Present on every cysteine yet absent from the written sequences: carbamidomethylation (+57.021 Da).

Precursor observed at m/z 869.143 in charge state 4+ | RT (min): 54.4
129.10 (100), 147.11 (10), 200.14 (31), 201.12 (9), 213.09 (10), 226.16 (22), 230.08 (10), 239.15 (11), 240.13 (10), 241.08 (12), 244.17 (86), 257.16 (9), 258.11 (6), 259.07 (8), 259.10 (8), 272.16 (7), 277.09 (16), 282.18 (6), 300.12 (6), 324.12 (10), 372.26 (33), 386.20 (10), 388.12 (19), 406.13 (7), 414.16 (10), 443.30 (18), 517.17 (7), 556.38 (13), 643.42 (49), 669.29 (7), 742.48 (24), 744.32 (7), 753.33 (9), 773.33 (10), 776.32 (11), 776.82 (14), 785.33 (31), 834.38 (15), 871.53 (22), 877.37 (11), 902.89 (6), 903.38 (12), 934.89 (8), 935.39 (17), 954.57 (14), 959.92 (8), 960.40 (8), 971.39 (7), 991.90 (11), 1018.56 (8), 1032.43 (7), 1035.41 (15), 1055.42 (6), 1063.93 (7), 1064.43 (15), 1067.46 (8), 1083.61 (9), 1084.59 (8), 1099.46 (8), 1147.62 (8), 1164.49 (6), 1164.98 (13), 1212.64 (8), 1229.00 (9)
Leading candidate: KQEEEEM[Oxidation]DFRSGSPSDNSGAEEM[Oxidation]EVSLAKPK (prob. 99%)
Modified residues: oxidation on M7 and oxidation on M23; Theoretical neutral mass: 3472.5246 Da; Explained intensity: 79%; Source protein: RAC-alpha serine/threonine-protein kinase (AKT1, P31749); Taxon: Homo sapiens; Measured neutral mass: 3472.543 Da; Residues whose order the peaks leave open: K1-Q2, M7-D8, F9-S13, P14-S15, S18-G19
Peak assignments:
m/z 147.11: y1
m/z 244.17: y2
m/z 372.26: y3
m/z 443.30: y4
m/z 556.38: y5
m/z 643.42: y6
m/z 742.48: y7
m/z 871.53: y8
m/z 1018.56: y9
m/z 1147.62: y10
m/z 257.16: b2
m/z 386.20: b3
m/z 773.33: b6
m/z 1035.41: b8
m/z 785.33: b13++
m/z 877.37: b15++
m/z 934.89: b16++
m/z 991.90: b17++
m/z 1063.93: b19++
m/z 1099.46: b20++
m/z 776.32: b21+++
m/z 129.10: y1-H2O
m/z 226.16: y2-H2O
m/z 954.57: y9-CH4SO
m/z 1083.61: y10-CH4SO
m/z 239.15: b2-H2O
m/z 240.13: b2-NH3
m/z 776.82: b13-NH3++
m/z 1055.42: b19-NH3++
m/z 200.14: int(AK)
m/z 201.12: int(SL)
m/z 230.08: int(DN)
m/z 258.11: int(QE)
m/z 272.16: int(SLA)
m/z 277.09: int(EM[Oxidation])
m/z 300.12: int(PSD)
m/z 388.12: int(EEM[Oxidation]-H2O)
m/z 406.13: int(EEM[Oxidation])
m/z 414.16: int(PSDN)
m/z 935.39: b16++ isotope
m/z 1064.43: b19++ isotope

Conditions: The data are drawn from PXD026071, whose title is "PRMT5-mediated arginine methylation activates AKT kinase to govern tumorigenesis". The sample analysed here came from Homo sapiens. Sample conditions: strain: HEK293T; material: cells; genotype: HA-AKT1 overexpression; time: 48 h post transfection; extract: HA immunoprecipitation, AKT1 gel band. Proteins were cut into peptides with trypsin. MS instrument: Orbitrap Fusion Lumos | fragmentation: HCD.